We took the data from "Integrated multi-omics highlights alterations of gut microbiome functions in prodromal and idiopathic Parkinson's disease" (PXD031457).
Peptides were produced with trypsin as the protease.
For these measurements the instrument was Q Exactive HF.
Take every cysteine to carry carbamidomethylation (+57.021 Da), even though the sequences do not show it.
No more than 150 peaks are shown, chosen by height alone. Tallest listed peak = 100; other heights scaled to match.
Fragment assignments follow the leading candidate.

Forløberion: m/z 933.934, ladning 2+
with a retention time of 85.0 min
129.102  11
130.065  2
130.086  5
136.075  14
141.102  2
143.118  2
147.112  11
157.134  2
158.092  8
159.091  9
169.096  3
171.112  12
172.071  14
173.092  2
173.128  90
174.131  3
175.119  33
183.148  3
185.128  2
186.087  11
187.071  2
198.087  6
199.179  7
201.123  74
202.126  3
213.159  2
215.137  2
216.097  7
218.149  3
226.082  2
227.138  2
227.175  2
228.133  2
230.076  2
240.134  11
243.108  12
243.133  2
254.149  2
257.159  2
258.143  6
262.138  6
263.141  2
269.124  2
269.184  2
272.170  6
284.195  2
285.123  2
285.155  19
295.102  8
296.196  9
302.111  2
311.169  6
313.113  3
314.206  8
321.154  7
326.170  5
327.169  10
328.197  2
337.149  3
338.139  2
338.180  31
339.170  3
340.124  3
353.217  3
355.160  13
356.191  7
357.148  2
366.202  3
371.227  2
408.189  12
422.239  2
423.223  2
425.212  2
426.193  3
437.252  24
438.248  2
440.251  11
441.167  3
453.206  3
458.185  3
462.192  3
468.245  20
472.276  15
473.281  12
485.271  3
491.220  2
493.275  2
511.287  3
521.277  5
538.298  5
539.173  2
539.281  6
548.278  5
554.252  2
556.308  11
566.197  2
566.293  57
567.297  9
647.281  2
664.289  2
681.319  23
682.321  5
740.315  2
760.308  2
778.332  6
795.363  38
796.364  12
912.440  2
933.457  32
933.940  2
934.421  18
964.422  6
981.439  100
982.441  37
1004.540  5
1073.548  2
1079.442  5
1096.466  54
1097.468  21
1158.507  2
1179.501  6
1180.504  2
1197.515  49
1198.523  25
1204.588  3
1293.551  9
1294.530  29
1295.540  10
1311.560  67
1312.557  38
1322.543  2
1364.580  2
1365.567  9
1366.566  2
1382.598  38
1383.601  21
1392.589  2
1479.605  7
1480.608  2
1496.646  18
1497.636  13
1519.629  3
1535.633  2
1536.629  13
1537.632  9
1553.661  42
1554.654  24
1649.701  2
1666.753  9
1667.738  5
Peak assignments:
- y1, 175.119
- y2, 338.180
- y3, 437.252
- y4, 566.293
- y5, 681.319
- y6, 795.363
- y7, 981.439
- y8, 1096.466
- y9, 1197.515
- y10, 1311.560
- y11, 1382.598
- y12, 1496.646
- y13, 1553.661
- y14, 1666.753
- b2, 201.123
- b3, 314.206
- b4, 371.227
- b5, 485.271
- b6, 556.308
- y1-NH3, 158.092
- y2-NH3, 321.154
- y4-H2O, 548.278
- y5-NH3, 664.289
- y6-NH3, 778.332
- y7-NH3, 964.422
- y8-NH3, 1079.442
- y9-H2O, 1179.501
- y10-H2O, 1293.551
- y10-NH3, 1294.530
- y10-H2O++, 647.281
- y11-H2O, 1364.580
- y11-NH3, 1365.567
- y12-NH3, 1479.605
- y12-NH3++, 740.315
- y13-NH3, 1536.629
- b3-H2O, 296.196
- b4-H2O, 353.217
- b5-NH3, 468.245
- b6-H2O, 538.298
- b6-NH3, 539.281
- a2, 173.128
- internal LG-CO, 143.118
- internal LG, 171.112
- internal GN, 172.071
- internal NA, 186.087
- internal NT-H2O, 198.087
- internal LL-CO, 199.179
- internal NT, 216.097
- internal LL, 227.175
- internal ND, 230.076
- internal GNA, 243.108
- internal VY, 263.141
- internal LLG, 284.195
- internal LGN, 285.155
- internal DW, 302.111
- internal LGNA, 356.191
- internal NDEV, 458.185
- imm Y, 136.075
- imm W, 159.091
- a2 M+1, 174.131
- b2 M+1, 202.126
- y4 M+1, 567.297
- y5 M+1, 682.321
- y6 M+1, 796.364
- y7 M+1, 982.441
- y8 M+1, 1097.468
- y9-H2O M+1, 1180.504
- y9 M+1, 1198.523
- y10-NH3 M+1, 1295.540
- y10 M+1, 1312.557
- y11-NH3 M+1, 1366.566
- y11 M+1, 1383.601
- y12-NH3 M+1, 1480.608
- y13-NH3 M+1, 1537.632
- y13 M+1, 1554.654
First choice: SLLGNANTDWNDEVYR
Estimated confidence: high